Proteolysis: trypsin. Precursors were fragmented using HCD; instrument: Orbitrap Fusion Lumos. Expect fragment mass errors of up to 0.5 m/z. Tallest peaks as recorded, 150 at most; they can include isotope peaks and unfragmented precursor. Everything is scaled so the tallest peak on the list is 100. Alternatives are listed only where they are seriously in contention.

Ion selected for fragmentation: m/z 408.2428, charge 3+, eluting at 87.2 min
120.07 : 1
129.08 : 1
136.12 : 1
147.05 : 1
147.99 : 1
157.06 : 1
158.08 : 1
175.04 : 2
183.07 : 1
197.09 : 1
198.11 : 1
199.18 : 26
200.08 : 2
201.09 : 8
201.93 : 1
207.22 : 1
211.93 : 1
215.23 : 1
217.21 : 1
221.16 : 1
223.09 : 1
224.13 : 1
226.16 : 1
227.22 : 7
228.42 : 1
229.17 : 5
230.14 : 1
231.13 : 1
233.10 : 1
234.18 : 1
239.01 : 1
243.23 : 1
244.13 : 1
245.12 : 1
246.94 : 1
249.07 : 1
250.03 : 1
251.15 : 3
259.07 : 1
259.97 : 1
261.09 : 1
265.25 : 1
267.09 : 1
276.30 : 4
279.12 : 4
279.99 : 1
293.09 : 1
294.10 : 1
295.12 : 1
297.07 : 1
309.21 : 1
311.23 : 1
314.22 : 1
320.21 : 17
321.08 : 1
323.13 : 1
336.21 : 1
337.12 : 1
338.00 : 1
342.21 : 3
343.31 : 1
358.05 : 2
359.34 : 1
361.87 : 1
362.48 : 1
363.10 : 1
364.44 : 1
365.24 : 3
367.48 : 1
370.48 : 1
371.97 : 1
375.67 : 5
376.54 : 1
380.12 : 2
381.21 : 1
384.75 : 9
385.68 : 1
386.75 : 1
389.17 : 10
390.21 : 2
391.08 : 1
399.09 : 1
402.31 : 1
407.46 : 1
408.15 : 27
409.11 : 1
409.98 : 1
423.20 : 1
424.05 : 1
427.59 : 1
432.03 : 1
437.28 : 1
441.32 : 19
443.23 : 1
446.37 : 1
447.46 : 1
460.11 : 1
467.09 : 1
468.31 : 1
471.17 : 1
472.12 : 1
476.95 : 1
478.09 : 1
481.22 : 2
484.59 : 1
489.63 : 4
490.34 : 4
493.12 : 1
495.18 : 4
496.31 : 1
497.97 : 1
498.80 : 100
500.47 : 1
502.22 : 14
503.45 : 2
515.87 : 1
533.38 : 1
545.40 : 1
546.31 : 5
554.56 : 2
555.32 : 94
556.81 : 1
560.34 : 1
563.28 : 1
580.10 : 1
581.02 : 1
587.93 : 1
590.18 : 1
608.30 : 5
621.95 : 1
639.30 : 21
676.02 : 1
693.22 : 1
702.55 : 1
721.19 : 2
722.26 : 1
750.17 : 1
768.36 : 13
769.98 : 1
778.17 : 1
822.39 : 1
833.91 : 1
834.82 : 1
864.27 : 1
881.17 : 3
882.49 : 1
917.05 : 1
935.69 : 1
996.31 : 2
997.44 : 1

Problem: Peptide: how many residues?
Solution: 10 residues.

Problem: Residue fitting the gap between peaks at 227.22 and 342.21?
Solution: The difference is 114.99, which corresponds to aspartate (D), residue mass 115.03.

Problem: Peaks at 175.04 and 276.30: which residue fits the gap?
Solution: The step is 101.26; threonine (T) has residue mass 101.05 and matches it.

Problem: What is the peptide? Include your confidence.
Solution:
  ILDLEHLLTR, probability 99%

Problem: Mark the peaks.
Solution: y1 175.04, a2 199.18, b2 227.22, y2 276.30, y5^2+ 320.21, b3 342.21, y6-H2O^2+ 375.67, y6^2+ 384.75, y3 389.17, y3 isotope 390.21, y7^2+ 441.32, y8^2+ 498.80, y4 502.22, y9-H2O^2+ 546.31, y9^2+ 555.32, y5 639.30, b6 721.19, b6 isotope 722.26, y6 768.36